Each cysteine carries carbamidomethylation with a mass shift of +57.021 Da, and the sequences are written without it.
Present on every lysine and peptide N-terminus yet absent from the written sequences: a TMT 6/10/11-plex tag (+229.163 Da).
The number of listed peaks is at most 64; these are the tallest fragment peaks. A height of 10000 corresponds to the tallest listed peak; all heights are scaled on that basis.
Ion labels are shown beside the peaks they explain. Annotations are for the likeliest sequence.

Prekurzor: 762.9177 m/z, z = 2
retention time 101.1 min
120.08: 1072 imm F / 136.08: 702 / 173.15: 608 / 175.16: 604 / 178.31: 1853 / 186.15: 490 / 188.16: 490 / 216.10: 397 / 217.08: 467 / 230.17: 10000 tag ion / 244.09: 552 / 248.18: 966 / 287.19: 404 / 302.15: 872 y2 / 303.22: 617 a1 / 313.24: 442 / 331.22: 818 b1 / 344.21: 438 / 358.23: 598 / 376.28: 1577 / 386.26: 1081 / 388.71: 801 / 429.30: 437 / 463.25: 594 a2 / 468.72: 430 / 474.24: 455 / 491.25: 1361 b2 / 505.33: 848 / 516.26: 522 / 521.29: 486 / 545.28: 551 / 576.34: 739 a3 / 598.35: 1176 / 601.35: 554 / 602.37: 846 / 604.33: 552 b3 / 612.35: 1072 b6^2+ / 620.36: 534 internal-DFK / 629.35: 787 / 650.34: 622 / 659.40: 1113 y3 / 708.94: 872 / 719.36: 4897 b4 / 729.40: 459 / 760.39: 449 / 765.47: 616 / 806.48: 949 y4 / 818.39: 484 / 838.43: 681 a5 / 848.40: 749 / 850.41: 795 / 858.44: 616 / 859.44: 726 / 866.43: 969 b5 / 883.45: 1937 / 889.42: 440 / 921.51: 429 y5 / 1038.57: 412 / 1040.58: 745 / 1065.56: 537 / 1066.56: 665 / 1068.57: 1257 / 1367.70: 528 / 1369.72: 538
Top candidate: TCIDFKPW, probability 0.98
Formula: C66[13C]8H111N13[15N]2O17S
Calculated mass: 1523.8212 Da
Precursor error: -0.2 ppm
Intensity explained: 45%
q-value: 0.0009
Source protein: Meprin A subunit beta (Mep1b, Q61847)
Protein's organism: Mus musculus

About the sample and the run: Organism: Mus musculus. Recorded for this sample: material: jejunal tissue. The digestion used trypsin. MS instrument: Orbitrap Fusion Lumos | fragmentation: HCD.